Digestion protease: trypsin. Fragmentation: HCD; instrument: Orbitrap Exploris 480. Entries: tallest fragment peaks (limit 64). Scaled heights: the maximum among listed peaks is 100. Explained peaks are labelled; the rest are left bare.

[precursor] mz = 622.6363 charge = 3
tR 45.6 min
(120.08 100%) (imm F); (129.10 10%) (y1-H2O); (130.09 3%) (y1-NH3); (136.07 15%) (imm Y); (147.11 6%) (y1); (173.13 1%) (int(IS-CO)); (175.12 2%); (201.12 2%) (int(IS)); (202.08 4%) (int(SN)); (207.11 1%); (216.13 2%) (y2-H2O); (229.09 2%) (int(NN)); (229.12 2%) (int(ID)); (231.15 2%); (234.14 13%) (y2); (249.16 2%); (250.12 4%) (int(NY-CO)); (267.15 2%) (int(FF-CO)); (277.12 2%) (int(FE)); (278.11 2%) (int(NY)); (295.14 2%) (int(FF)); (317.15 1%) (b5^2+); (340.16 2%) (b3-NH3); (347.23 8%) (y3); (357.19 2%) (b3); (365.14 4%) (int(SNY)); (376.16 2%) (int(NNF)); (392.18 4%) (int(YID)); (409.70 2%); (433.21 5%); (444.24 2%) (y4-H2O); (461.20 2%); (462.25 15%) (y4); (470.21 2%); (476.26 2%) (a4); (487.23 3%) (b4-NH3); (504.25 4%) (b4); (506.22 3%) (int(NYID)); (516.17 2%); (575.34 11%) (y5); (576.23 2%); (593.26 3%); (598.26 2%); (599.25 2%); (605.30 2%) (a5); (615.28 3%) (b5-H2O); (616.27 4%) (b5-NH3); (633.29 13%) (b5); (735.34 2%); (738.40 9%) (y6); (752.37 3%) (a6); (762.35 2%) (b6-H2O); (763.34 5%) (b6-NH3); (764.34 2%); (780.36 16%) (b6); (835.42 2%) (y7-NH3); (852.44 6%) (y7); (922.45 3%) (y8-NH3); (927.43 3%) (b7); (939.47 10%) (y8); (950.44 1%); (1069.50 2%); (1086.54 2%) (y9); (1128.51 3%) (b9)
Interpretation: KNNFEFFSNYIDISK (firm)
PTMs: none
Chemical formula: C87H124N20O26
Error: -6.7 ppm
Share of listed intensity explained: 90%
Neutral mass: 1864.887 Da
Order not shown by the fragments: K1-N3